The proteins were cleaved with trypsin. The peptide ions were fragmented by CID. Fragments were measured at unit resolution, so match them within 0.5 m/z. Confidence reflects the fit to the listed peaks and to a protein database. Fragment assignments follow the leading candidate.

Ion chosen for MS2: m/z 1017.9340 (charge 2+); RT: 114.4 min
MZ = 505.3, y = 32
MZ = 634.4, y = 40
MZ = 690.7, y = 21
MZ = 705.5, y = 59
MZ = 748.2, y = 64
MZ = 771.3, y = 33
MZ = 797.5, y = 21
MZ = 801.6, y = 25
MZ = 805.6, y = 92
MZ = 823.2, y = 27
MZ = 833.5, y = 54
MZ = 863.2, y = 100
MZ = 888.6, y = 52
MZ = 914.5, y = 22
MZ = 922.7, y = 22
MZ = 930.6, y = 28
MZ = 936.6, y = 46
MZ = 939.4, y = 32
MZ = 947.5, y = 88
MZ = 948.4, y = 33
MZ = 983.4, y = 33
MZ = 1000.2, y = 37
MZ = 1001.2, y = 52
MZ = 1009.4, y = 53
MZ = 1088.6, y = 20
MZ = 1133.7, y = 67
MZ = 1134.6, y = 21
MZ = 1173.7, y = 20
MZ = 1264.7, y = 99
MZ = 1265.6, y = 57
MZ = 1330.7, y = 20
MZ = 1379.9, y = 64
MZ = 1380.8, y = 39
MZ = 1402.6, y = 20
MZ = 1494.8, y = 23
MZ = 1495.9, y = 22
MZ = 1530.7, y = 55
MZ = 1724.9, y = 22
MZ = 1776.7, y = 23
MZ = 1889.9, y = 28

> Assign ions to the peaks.
505.3 (y4) | 634.4 (y5 +E) | 705.5 (y6 +A) | 833.5 (y7 +K) | 947.5 (y8 +N) | 1133.7 (y9 +W) | 1264.7 (y10 +M) | 1379.9 (y11 +D) | 690.7 (y11^2+) | 1494.8 (y12 +D) | 748.2 (y12^2+) | 805.6 (y13^2+ +D) | 1724.9 (y14 +D) | 863.2 (y14^2+) | 936.6 (y15^2+ +F) | 771.3 (b6) | 1088.6 (b8 +MW) | 1330.7 (b10 +NK) | 1530.7 (b12 +AE) | 823.2 (b13^2+ +N) | 888.6 (b14^2+ +M) | 930.6 (y8-NH3) | 948.4 (y8 M+1) | 1134.6 (y9 M+1) | 1265.6 (y10 M+1) | 1380.8 (y11 M+1) | 1495.9 (y12 M+1)

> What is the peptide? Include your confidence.
* YFDDDDMWNKAENMLK (prob. 99%)

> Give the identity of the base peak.
m/z 863.2 is due to y14^2+, that is, the last 14 residues (DDDDMWNKAENMLK), charge 2+.